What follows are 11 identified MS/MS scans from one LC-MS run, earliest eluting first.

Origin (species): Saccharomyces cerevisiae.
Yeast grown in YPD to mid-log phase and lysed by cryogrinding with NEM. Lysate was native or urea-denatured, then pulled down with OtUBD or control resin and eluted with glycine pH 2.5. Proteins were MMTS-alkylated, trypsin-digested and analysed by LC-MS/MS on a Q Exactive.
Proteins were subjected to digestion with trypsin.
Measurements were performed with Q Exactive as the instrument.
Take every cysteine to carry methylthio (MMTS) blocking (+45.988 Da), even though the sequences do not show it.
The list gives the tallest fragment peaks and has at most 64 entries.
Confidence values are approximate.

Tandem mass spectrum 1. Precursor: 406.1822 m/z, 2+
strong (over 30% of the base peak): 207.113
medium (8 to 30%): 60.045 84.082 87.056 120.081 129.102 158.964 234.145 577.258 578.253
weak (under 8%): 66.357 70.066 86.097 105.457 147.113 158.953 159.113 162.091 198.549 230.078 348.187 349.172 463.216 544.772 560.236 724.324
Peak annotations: a1 = 60.045 | imm K-NH3 = 84.082 | imm N = 87.056 | imm F = 120.081 | y1-H2O = 129.102 | y1 = 147.113 | a2 = 207.113 | int ND = 230.078 | y2 = 234.145 | y3 = 348.187 | y4 = 463.216 | y5-NH3 = 560.236 | y5 = 577.258 | y6 = 724.324
Interpretation: SFNDNSK, probability 99%
Mods: none
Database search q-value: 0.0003
Species: Saccharomyces cerevisiae

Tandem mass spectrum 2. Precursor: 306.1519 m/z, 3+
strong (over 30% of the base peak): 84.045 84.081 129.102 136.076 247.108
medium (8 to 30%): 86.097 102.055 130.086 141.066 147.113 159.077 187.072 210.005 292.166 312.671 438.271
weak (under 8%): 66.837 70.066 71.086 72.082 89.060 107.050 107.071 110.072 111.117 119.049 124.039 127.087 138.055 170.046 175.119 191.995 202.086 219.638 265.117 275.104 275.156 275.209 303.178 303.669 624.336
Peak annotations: imm E-H2O = 84.045 | imm K-NH3 = 84.081 | a1 = 102.055 | y1-H2O = 129.102 | y1-NH3 = 130.086 | imm Y = 136.076 | y1 = 147.113 | y3++ = 219.638 | a2 = 265.117 | b2-H2O = 275.104 | y4-H2O++ = 275.156 | y2 = 275.209 | y5-H2O++ = 303.669 | y5++ = 312.671 | y3 = 438.271 | y5 = 624.336
Interpretation: EYGEYKK, probability 98%
Mods: none
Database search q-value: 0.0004
Species: Saccharomyces cerevisiae

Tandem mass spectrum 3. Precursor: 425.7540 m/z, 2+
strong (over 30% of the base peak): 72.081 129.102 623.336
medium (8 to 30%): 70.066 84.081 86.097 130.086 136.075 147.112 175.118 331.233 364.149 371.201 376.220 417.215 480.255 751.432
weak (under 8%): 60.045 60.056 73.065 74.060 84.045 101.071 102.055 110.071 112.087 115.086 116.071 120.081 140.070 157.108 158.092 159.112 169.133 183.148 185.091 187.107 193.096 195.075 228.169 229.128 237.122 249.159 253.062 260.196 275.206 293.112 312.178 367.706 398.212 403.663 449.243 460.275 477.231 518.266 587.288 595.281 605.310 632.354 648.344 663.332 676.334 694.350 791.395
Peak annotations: imm V = 72.081 | imm E-H2O = 84.045 | imm K-NH3 = 84.081 | imm L/I = 86.097 | imm E = 102.055 | y1-H2O = 129.102 | y1-NH3 = 130.086 | imm Y = 136.075 | y1 = 147.112 | b2 = 228.169 | y2 = 260.196 | y3 = 331.233 | int YEA = 364.149 | y6-NH3++ = 367.706 | y6++ = 376.220 | y4 = 460.275 | int YEAL = 477.231 | y5 = 623.336 | y6 = 751.432
Interpretation: VKYEALK, probability 99%
Mods: none
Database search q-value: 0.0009
Species: Saccharomyces cerevisiae

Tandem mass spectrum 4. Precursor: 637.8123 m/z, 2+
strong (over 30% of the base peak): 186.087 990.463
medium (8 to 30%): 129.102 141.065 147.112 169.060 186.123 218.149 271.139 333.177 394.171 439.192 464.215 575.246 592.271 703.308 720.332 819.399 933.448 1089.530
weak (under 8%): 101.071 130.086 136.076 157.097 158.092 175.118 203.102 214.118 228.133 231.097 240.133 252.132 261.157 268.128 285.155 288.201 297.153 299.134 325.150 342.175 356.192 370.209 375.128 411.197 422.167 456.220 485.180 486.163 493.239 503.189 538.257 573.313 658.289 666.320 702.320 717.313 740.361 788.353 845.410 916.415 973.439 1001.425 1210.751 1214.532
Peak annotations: imm Q = 101.071 | y1-H2O = 129.102 | y1-NH3 = 130.086 | y1 = 147.112 | int VG = 157.097 | a2 = 158.092 | b2-NH3 = 169.060 | b2 = 186.087 | int NV-CO = 186.123 | int NV = 214.118 | y2 = 218.149 | int VQ = 228.133 | b3-NH3 = 268.128 | int NVG = 271.139 | b3 = 285.155 | b4-NH3 = 325.150 | y3 = 333.177 | b4 = 342.175 | int VQQ = 356.192 | int VGNV = 370.209 | b5-NH3 = 439.192 | b5 = 456.220 | y4 = 464.215 | int QQMD = 503.189 | b6-NH3 = 538.257 | y5-NH3 = 575.246 | y5 = 592.271 | b7-NH3 = 666.320 | y6-H2O = 702.320 | y6-NH3 = 703.308 | y6 = 720.332 | y7 = 819.399 | y8-NH3 = 916.415 | y8 = 933.448 | y9-NH3 = 973.439 | y9 = 990.463 | y10 = 1089.530
Interpretation: ANVGNVQQMDAK, probability 99%
Mods: none
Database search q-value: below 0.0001
Species: Saccharomyces cerevisiae

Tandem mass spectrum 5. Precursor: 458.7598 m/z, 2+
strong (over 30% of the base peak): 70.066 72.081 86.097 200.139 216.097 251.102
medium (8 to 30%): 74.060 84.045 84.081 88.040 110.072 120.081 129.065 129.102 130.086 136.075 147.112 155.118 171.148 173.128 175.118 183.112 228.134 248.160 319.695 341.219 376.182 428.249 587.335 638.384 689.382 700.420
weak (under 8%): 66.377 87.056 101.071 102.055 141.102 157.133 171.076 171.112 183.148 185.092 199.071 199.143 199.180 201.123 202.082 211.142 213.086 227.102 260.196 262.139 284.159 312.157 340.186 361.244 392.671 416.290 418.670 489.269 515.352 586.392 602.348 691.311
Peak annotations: imm K-NH3 = 84.081 | imm L/I = 86.097 | a1 = 87.056 | imm D = 88.040 | y1-H2O = 129.102 | y1-NH3 = 130.086 | y1 = 147.112 | a2 = 200.139 | b2 = 228.134 | y2 = 262.139 | int LIN = 341.219 | y3 = 376.182 | b4 = 428.249 | y4 = 489.269 | y5 = 602.348 | y6 = 689.382
Interpretation: NISLINDK, probability 99%
Mods: none
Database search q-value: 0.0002
Species: Saccharomyces cerevisiae

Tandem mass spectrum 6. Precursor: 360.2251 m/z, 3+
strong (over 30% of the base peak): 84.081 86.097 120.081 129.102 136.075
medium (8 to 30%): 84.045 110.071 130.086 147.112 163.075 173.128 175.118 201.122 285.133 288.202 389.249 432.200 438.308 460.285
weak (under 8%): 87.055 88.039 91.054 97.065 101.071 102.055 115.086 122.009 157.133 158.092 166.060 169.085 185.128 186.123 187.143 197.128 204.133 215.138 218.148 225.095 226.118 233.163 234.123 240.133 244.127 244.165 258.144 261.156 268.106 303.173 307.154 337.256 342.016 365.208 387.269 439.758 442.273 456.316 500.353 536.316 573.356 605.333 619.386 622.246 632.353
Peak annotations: imm K-NH3 = 84.081 | imm L/I = 86.097 | imm Y = 136.075 | y1-NH3 = 158.092 | y1 = 175.118 | y3-H2O++ = 186.123 | y2 = 288.202 | y5-H2O++ = 303.173 | b3-H2O = 337.256 | y3 = 389.249 | b4-H2O = 438.308 | y4-H2O = 442.273 | b4 = 456.316 | y4 = 460.285 | y5-H2O = 605.333
Interpretation: KLLTYATLR, probability 99%
Mods: none
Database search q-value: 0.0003
Species: Saccharomyces cerevisiae

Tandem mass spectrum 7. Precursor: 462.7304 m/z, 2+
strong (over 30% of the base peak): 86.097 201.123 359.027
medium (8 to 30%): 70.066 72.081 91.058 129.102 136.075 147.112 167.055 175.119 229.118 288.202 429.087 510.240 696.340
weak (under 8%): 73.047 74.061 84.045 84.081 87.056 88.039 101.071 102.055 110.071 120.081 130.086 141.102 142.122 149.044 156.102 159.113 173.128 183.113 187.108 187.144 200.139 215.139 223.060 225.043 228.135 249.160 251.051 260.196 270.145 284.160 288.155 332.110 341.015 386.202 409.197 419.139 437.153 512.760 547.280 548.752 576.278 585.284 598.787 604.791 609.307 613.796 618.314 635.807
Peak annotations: imm V = 72.081 | imm T = 74.061 | imm K-NH3 = 84.081 | imm L/I = 86.097 | a1 = 88.039 | y1-H2O = 129.102 | y1-NH3 = 130.086 | y1 = 147.112 | int SV-CO = 159.113 | int SV = 187.108 | a2 = 201.123 | b2 = 229.118 | int TC = 251.051 | y2 = 260.196 | a3 = 288.155 | y3 = 409.197 | int SVTC = 437.153 | y4 = 510.240 | y5 = 609.307 | y6 = 696.340
Interpretation: DLSVTCIK, probability 99%
Mods: only the fixed ones
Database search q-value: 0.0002
Species: Saccharomyces cerevisiae

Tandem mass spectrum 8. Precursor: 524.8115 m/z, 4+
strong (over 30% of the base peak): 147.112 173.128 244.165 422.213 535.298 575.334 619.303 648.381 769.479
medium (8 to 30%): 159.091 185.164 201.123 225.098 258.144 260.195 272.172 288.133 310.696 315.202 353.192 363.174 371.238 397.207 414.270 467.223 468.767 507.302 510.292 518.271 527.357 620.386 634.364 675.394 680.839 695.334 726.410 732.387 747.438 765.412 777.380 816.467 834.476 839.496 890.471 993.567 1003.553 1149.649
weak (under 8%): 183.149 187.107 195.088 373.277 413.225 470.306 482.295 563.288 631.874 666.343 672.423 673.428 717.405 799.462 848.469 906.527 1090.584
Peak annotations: y1 = 147.112 | int SI-CO = 173.128 | int VS = 187.107 | int HG = 195.088 | int SI = 201.123 | int SH = 225.098 | int SIG = 258.144 | y2 = 260.195 | y3 = 373.277 | int PGLE = 397.207 | b4 = 422.213 | a5 = 507.302 | int PGLEL = 510.292 | b5-NH3 = 518.271 | b5 = 535.298 | y11++ = 575.334 | a6 = 620.386 | y12++ = 631.874 | b6 = 648.381 | y6 = 672.423 | y13++ = 675.394 | b7 = 747.438 | y7 = 769.479 | b8-H2O = 816.467 | b8 = 834.476 | y8 = 906.527 | y9 = 993.567 | y11 = 1149.649
Interpretation: INHGLLVSIGVSHPGLELIK, probability 99%
Mods: none
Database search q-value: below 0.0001
Species: Saccharomyces cerevisiae

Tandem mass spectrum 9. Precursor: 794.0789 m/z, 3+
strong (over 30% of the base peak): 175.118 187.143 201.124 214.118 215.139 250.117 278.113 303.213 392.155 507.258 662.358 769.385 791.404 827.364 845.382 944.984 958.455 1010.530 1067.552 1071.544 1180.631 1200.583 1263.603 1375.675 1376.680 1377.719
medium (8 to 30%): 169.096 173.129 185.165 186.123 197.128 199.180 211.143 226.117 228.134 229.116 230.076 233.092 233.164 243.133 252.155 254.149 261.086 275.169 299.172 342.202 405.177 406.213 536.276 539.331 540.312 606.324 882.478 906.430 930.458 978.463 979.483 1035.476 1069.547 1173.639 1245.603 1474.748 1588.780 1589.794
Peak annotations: y2-NH3 = 201.124 | y3 = 275.169 | int LGQ = 299.172 | y4 = 406.213 | y5 = 507.258 | b9++ = 536.276 | y6 = 606.324 | y7 = 769.385 | b7-H2O = 827.364 | b7 = 845.382 | y8 = 882.478 | a8 = 930.458 | b8 = 958.455 | b17-NH3++ = 979.483 | y9 = 1010.530 | y10 = 1067.552 | b9 = 1071.544 | y11 = 1180.631 | b10 = 1200.583
Interpretation: RNEQETSILELGQLYVTMGAK, probability 99%
Mods: none
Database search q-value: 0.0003
Species: Saccharomyces cerevisiae

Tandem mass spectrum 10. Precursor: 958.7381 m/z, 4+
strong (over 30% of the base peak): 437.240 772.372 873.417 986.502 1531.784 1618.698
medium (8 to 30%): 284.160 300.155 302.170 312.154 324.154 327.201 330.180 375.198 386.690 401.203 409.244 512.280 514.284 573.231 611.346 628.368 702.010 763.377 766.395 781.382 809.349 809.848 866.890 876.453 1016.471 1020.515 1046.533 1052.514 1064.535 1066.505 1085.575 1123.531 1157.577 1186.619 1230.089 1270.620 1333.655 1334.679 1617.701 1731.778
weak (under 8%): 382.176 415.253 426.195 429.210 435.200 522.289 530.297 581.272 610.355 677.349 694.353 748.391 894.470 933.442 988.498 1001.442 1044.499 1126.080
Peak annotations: int LST-H2O = 284.160 | int LST = 302.170 | int PVD = 312.154 | int PEP = 324.154 | b3-H2O = 330.180 | y3 = 375.198 | int SFF = 382.176 | y6++ = 386.690 | int TPIP = 409.244 | int TVLT = 415.253 | int PVDN = 426.195 | int PIPE = 437.240 | int PLPVD = 522.289 | int PVDNM[+15.9949] = 573.231 | b6 = 694.353 | y18+++ = 702.010 | b7-H2O = 763.377 | y13++ = 766.395 | y6 = 772.372 | b7 = 781.382 | y7 = 873.417 | b8-H2O = 876.453 | b8 = 894.470 | y8 = 986.502 | y18-CH4SO++ = 1020.515 | y18++ = 1052.514 | b10-H2O = 1064.535 | y9 = 1085.575 | y20++ = 1157.577 | y10 = 1186.619 | y22++ = 1270.620 | y13 = 1531.784
Interpretation: ISFFAQSLSTPIPEPLPVDNM[+15.9949]PTFTVLTPHYAER, probability 90%
Mods: oxidation on M21
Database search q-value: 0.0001

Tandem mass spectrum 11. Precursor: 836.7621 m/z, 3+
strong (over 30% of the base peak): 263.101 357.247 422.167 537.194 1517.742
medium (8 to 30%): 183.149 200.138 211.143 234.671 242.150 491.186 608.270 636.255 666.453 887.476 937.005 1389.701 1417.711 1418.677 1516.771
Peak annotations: int IP-CO = 183.149 | int IP = 211.143 | int FD = 263.101 | y3 = 357.247 | b3 = 422.167 | b4 = 537.194 | a5 = 608.270 | b5 = 636.255 | y6 = 666.453 | y16++ = 887.476 | y17++ = 937.005
Interpretation: [-17.0265]-QYFDVVGPSVFSCLRDPVIPIK, probability 90%
Mods: cyclisation to pyroglutamate on the N-terminus
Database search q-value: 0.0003
Species: Saccharomyces cerevisiae